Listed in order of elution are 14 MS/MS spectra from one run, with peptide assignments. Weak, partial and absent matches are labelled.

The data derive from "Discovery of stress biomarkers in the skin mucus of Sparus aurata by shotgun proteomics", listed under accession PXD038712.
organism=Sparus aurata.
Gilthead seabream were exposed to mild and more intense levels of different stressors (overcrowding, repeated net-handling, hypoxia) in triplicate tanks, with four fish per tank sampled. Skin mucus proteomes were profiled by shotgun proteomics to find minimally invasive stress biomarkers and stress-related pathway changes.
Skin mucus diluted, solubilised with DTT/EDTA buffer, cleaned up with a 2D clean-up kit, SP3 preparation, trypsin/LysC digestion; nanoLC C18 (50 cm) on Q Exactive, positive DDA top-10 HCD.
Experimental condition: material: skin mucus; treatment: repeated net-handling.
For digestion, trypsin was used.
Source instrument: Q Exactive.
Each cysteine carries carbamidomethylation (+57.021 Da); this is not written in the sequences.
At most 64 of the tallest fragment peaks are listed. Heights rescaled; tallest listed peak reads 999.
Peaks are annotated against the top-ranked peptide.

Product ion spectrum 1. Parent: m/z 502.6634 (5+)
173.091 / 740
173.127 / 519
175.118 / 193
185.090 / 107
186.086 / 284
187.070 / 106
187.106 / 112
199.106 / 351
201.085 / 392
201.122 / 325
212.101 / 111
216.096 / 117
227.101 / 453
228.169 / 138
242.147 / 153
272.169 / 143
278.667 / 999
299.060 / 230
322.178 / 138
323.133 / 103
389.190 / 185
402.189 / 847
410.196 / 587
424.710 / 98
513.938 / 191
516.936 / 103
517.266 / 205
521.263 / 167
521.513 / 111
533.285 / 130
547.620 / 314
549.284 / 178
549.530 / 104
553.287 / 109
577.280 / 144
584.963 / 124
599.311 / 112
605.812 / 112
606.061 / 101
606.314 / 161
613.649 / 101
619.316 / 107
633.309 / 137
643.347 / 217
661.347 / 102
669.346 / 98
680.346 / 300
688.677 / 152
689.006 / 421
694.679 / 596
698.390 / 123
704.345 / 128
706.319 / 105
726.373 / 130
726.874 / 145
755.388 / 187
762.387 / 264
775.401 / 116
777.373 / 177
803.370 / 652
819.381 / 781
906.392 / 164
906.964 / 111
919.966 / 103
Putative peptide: no reliable match

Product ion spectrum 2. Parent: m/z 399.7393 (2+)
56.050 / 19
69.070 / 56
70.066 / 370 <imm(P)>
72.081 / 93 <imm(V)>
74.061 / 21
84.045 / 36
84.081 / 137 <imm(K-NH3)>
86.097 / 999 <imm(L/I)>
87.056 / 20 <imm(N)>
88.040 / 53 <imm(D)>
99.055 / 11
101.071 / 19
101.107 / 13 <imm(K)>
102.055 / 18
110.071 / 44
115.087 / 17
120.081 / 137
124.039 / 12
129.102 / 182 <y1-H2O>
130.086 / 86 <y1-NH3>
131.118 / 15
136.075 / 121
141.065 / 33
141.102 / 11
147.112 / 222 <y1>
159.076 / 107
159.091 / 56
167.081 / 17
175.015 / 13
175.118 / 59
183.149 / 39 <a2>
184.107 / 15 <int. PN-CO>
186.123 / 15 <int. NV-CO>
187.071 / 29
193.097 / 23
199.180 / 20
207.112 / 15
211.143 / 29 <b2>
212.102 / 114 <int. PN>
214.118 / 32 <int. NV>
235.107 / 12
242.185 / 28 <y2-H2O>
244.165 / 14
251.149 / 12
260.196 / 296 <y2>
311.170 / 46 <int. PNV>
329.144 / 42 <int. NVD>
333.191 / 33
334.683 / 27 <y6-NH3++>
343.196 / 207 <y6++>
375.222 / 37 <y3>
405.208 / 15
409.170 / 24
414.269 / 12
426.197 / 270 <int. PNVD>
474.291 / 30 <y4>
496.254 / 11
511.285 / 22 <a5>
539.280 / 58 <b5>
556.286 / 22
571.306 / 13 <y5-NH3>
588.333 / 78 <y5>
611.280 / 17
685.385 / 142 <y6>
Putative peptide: IPNVDIK
Match probability: 95%
Other contenders: n/a
PTMs: none
Error: -0.8 ppm
Explained intensity: 77%
Protein match: AHNAK nucleoprotein (AHNAK, A0A671VWS5)

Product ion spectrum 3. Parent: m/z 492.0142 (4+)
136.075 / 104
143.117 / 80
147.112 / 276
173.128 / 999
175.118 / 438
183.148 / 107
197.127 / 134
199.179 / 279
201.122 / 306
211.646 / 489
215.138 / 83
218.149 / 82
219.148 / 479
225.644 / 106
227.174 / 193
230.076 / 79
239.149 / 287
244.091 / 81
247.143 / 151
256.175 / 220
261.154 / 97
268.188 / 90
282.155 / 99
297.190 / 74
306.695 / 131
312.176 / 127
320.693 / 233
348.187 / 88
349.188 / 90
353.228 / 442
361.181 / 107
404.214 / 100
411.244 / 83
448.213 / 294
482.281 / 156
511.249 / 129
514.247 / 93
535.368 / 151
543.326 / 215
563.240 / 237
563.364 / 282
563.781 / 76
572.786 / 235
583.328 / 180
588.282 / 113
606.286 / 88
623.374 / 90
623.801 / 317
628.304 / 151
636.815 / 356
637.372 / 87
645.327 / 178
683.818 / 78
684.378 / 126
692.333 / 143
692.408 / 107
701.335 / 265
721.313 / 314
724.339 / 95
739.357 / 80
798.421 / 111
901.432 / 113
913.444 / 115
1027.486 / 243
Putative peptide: unknown

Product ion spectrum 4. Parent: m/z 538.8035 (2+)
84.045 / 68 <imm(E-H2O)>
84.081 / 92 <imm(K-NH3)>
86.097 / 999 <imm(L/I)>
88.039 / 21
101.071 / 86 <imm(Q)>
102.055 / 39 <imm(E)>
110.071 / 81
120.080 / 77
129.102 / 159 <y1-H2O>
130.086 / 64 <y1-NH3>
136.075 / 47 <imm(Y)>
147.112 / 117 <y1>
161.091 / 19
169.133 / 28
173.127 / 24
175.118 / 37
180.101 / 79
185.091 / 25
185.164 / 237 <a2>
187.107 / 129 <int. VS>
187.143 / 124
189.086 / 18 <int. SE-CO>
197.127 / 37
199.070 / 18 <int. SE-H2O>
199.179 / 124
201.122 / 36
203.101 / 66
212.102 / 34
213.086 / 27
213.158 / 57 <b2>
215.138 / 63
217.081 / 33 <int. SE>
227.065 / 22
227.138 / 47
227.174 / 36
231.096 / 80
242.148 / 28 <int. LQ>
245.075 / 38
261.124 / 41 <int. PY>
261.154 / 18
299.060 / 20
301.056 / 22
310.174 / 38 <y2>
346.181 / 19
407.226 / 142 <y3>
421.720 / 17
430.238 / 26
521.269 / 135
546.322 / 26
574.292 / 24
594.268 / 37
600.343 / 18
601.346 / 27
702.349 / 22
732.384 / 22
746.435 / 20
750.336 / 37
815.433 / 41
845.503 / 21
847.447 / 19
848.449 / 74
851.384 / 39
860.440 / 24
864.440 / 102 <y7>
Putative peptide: LVSELQPYK
Match probability: 45%
Other contenders: n/a

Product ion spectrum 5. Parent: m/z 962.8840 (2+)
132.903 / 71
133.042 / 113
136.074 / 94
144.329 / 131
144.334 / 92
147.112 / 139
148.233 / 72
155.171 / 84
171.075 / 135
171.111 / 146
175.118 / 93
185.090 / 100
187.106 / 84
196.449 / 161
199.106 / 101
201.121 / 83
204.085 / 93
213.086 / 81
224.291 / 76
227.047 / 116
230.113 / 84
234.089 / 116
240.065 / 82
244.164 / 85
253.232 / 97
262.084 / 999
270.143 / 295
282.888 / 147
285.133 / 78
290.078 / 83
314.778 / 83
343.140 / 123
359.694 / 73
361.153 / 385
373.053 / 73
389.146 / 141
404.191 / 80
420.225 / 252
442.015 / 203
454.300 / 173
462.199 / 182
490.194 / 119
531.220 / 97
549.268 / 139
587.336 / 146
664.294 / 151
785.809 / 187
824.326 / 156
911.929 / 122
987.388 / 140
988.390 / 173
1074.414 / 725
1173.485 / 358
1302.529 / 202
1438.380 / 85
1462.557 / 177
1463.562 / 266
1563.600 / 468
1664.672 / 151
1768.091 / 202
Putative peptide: no reliable match

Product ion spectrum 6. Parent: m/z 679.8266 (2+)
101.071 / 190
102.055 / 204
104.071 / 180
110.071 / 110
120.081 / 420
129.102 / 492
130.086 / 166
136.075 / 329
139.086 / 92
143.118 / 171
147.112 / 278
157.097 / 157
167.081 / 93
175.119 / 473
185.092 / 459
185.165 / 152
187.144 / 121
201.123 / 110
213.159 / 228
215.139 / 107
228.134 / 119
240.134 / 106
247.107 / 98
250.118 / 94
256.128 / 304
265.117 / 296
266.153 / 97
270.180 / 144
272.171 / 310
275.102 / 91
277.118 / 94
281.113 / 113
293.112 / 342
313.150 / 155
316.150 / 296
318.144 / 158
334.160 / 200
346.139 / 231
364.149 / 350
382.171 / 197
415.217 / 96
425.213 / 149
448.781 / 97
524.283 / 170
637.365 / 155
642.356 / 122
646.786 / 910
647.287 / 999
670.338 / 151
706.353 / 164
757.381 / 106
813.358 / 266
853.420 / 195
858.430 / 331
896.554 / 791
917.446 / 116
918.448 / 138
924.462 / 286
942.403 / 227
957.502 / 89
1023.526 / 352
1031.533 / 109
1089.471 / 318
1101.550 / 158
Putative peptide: unknown

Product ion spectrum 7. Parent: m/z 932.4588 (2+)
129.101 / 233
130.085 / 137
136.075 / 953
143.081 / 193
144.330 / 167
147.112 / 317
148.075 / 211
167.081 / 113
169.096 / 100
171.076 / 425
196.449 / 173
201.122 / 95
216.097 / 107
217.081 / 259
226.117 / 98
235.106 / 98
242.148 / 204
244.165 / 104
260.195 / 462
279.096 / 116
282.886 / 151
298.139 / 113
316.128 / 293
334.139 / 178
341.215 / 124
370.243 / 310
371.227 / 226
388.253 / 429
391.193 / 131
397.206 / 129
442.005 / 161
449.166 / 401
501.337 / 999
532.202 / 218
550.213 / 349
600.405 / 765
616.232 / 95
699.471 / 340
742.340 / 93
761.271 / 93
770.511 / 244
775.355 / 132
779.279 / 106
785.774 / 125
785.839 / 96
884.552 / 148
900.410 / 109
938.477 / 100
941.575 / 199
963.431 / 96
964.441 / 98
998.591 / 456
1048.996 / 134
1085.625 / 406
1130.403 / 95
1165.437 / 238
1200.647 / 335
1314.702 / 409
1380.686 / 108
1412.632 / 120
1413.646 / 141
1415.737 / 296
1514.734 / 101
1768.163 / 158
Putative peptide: unidentified

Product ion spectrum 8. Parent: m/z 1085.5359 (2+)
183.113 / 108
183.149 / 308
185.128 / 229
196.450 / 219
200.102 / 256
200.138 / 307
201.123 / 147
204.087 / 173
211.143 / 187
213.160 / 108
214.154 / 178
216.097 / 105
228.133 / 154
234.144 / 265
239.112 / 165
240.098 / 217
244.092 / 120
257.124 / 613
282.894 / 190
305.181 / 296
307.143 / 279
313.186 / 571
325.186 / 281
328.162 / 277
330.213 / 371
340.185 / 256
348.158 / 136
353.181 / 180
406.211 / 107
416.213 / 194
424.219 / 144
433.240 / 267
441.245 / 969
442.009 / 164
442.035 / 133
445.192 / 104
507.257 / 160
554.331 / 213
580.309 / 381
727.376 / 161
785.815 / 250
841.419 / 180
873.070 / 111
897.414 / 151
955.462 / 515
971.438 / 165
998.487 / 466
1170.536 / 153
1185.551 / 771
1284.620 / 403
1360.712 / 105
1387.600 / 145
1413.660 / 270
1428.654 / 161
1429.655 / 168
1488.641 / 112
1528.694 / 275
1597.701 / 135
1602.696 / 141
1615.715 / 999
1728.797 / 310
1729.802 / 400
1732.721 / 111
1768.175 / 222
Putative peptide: unidentified

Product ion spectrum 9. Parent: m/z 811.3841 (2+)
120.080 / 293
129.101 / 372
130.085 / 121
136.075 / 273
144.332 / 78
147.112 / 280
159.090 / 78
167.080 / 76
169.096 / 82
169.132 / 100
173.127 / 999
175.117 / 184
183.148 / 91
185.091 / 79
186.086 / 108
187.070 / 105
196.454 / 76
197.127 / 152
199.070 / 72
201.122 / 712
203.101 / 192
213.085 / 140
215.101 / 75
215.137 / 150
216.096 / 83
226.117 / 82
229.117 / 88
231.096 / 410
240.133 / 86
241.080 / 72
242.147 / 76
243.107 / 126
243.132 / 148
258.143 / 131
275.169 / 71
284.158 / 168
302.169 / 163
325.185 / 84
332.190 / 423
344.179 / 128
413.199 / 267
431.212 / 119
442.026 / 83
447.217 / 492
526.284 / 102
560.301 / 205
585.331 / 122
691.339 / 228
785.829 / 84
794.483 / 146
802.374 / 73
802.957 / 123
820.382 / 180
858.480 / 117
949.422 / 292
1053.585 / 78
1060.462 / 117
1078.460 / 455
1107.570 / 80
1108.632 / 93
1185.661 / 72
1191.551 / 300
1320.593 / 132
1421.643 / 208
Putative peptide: not identified

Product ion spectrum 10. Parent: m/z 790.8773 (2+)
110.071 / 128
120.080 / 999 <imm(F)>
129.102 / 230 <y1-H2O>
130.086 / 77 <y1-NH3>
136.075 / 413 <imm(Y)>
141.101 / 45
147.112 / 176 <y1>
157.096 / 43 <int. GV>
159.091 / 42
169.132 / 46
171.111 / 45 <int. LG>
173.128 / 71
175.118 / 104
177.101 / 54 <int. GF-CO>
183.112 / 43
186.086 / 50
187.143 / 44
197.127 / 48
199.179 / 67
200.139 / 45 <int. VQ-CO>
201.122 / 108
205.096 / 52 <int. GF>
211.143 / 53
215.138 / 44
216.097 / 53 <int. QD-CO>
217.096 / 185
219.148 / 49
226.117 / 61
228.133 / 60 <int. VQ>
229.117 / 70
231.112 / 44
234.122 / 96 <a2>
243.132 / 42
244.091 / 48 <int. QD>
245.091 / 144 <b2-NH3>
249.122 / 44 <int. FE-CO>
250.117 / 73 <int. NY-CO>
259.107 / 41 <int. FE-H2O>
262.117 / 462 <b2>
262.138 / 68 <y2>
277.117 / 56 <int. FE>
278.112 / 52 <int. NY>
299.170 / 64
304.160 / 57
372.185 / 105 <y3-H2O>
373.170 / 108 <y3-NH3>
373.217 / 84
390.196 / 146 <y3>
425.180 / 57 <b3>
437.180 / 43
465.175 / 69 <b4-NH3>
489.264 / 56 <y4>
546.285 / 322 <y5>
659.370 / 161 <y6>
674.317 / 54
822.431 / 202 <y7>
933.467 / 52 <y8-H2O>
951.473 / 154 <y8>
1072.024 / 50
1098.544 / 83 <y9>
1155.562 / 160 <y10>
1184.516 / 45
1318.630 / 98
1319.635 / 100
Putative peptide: FNYGFEYLGVQDK at M+1
Match probability: 90%
Other contenders: n/a
PTMs: none
Explained intensity: 72%

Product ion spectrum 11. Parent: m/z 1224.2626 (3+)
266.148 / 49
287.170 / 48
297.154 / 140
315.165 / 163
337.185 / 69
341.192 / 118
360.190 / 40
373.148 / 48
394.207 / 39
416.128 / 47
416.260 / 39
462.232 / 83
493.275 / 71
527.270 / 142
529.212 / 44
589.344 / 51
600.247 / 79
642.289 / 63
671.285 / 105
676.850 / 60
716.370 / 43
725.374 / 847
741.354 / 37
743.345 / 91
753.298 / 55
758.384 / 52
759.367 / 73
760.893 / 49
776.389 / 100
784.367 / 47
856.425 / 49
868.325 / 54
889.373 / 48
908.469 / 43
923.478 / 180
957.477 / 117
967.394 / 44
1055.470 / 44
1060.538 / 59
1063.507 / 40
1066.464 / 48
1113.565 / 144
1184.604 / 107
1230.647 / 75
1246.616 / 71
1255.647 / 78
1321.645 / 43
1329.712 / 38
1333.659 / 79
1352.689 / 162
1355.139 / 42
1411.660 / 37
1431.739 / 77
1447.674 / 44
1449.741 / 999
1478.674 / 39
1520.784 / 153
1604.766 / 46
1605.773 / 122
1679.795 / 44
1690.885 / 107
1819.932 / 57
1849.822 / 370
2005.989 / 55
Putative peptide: unknown

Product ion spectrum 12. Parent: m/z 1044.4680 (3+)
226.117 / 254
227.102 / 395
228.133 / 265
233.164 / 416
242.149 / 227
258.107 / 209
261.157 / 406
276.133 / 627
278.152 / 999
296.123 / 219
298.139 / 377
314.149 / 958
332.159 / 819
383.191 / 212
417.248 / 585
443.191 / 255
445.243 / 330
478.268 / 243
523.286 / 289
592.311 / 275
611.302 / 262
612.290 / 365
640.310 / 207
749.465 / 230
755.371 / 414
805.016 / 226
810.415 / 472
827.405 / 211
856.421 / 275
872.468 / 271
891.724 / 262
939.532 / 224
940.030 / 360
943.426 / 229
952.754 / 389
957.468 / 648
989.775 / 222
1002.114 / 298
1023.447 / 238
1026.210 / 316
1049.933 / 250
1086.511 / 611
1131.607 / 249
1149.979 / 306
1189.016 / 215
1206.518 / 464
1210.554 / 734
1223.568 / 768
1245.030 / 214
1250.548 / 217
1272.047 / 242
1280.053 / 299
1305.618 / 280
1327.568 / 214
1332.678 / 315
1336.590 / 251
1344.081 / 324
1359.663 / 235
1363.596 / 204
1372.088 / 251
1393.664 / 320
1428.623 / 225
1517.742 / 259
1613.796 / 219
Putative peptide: no reliable match

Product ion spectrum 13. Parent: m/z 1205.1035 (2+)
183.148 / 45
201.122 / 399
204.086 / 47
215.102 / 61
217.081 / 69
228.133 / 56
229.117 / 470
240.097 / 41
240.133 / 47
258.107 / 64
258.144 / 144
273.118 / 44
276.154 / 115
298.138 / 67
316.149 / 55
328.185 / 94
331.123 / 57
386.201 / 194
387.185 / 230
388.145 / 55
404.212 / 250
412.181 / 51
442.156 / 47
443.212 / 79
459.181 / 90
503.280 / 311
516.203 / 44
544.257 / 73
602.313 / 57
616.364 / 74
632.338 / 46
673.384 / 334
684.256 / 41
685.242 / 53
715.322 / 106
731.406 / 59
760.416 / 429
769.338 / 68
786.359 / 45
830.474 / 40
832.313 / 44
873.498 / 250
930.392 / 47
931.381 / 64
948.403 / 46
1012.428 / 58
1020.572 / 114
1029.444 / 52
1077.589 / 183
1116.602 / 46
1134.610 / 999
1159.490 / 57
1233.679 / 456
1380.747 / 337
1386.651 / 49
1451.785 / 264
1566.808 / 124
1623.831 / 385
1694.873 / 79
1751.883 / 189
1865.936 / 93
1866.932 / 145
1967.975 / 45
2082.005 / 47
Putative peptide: unknown

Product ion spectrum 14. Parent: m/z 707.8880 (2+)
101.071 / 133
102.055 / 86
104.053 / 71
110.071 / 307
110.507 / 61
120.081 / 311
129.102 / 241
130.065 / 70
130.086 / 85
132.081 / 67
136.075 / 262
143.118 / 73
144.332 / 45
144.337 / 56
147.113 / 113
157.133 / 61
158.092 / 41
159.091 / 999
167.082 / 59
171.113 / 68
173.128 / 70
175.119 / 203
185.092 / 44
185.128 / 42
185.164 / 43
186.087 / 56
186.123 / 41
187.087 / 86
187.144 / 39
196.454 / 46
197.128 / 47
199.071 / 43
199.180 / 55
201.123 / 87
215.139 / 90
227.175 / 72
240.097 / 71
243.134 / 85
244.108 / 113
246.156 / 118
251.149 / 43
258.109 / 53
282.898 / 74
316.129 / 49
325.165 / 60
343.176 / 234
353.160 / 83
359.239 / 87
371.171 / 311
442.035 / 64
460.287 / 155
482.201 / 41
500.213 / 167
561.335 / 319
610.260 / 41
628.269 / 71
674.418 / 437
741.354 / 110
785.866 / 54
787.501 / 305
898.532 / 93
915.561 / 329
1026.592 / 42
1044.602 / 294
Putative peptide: not identified